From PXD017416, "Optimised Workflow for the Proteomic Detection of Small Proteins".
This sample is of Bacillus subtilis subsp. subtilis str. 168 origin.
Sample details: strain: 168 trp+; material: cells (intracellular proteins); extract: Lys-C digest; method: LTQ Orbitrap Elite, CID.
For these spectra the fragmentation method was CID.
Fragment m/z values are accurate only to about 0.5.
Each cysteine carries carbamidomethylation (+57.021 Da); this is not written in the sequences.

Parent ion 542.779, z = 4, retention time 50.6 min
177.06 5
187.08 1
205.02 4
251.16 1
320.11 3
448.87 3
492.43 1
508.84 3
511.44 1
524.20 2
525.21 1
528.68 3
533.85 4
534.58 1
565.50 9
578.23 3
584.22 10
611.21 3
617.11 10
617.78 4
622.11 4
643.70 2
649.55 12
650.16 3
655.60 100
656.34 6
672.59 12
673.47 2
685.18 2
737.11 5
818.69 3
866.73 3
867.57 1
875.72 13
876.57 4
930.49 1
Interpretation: GFDVNYETLIEEIARRDK
Match probability: 99%
Other contenders: none found
Modifications: none | Chemical formula: C95H150N26O32 | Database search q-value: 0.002 | Source protein: Cytidylate kinase (cmk, P38493) | Observed mass: 2167.087 Da
Annotation:
177.06 5 a2
187.08 1 unassigned
205.02 4 b2
251.16 1 unassigned
320.11 3 b3
448.87 3 y11^3
492.43 1 unassigned
508.84 3 y8^2
511.44 1 unassigned
524.20 2 unassigned
525.21 1 unassigned
528.68 3 unassigned
533.85 4 unassigned
534.58 1 unassigned
565.50 9 y9^2
578.23 3 unassigned
584.22 10 y14^3
611.21 3 unassigned
617.11 10 y15^3
617.78 4 unassigned
622.11 4 y10^2
643.70 2 unassigned
649.55 12 y16-H2O^3
650.16 3 unassigned
655.60 100 y16^3
656.34 6 unassigned
672.59 12 y11^2
673.47 2 unassigned
685.18 2 unassigned
737.11 5 y12^2
818.69 3 y13^2
866.73 3 unassigned
867.57 1 unassigned
875.72 13 y14^2
876.57 4 unassigned
930.49 1 unassigned